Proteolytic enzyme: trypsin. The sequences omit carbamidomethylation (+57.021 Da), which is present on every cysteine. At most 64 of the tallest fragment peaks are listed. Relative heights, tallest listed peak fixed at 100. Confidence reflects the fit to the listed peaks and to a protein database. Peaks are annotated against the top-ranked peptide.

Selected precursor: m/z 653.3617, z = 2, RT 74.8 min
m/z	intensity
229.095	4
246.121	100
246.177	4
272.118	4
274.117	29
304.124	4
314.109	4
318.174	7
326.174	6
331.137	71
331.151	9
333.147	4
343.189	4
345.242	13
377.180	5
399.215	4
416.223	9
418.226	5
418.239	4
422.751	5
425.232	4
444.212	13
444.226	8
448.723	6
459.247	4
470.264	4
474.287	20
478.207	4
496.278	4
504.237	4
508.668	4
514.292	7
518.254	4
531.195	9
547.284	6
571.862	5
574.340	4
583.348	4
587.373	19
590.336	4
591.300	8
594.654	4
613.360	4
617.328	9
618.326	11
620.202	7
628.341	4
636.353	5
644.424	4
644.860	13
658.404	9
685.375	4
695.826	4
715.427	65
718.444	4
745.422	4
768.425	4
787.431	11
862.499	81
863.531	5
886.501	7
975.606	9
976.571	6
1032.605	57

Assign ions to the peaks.
y2 +VK 246.177
y3 +V 345.242
y4 +E 474.287
y5 +L 587.373
y6 +A 658.404
y7 +G 715.427
y8 +F 862.499
y9 +L 975.606
y10 +G 1032.605
b2 +CI 274.117
b3 +G 331.137
b4 +L 444.226
b5 +F 591.300
y8-H2O++ 422.751
a2 246.121
p-NH3++ 644.860

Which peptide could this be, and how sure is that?
CIGLFGALEVVK [0.99]